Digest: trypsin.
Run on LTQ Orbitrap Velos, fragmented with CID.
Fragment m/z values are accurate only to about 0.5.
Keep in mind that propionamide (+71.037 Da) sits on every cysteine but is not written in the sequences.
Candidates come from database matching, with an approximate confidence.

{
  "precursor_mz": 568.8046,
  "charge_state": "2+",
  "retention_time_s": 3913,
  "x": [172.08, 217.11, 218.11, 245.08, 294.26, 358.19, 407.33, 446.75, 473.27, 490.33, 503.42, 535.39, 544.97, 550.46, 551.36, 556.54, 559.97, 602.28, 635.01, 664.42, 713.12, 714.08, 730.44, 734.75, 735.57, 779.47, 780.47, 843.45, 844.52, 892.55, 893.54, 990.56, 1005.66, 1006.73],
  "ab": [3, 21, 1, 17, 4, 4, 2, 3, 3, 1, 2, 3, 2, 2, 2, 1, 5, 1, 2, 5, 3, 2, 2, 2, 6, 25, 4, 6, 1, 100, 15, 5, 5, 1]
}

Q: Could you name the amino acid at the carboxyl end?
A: Lysine, written K.

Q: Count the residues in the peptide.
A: 9 residues.

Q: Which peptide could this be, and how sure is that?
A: MILDEQIFK, 99%

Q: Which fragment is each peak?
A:
mz,ion
217.11,a2
245.08,b2
294.26,y2
358.19,b3
407.33,y3
446.75,y7^2
473.27,b4
503.42,y8^2
535.39,y4
559.97,prec-H2O^2
664.42,y5
730.44,b6
779.47,y6
780.47,y6 13C
843.45,b7
844.52,b7 13C
892.55,y7
893.54,y7 13C
990.56,b8
1005.66,y8
1006.73,y8 13C

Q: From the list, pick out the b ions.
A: b2, b3, b4, b6, b7 and b8.

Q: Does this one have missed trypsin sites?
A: It has none.

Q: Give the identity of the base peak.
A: m/z 892.55 is identified as y7, representing the last 7 residues (LDEQIFK), charge 1+.